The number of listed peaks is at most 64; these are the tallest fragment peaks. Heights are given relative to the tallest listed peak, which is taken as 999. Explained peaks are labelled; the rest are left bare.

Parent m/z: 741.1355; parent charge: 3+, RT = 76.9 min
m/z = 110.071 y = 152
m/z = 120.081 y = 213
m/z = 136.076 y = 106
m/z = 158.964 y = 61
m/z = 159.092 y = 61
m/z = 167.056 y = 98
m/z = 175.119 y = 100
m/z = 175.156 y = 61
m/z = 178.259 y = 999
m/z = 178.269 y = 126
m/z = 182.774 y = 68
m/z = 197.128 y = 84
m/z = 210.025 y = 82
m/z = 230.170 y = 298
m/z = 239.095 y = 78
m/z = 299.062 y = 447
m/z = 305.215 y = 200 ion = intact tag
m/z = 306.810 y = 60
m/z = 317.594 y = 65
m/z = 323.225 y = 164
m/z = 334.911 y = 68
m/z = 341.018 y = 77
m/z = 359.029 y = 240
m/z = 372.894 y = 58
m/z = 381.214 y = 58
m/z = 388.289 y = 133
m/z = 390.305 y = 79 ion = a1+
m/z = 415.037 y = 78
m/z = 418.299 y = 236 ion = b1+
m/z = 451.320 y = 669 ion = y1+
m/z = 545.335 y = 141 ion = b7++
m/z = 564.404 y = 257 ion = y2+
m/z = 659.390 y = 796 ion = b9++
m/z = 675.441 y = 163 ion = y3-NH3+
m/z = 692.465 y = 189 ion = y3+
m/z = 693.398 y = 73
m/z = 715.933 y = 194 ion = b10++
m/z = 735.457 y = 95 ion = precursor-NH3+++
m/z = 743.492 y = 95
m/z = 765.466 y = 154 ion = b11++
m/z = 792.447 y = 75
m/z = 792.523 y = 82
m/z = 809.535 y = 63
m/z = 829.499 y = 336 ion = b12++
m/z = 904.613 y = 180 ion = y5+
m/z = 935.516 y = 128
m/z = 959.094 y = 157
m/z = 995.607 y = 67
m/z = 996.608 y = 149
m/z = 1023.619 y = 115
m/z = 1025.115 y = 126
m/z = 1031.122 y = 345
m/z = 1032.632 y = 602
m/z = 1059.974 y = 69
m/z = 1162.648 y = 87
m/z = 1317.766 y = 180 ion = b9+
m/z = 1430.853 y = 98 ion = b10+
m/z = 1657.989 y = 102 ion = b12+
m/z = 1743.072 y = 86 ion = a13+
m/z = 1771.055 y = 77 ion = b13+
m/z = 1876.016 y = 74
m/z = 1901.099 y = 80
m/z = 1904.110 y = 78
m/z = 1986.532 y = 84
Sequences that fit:
1. (+304.21)-IVVTRSEIDLVQIK(+304.21) (secure)
Mods: a TMTpro tag on the N-terminus and a TMTpro tag on K14
Elemental formula: C88[13C]14H179N21[15N]4O28
Calculated monoisotopic mass: 2220.3702 Da
Error: +6.5 ppm
Species: Mus musculus

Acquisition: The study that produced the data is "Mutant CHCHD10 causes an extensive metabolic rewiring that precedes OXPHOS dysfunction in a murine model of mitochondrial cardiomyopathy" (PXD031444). Sample from Mus musculus. Recorded for this sample: material: heart. Cleaved with trypsin. Precursors were fragmented using HCD; instrument: Orbitrap Fusion Lumos.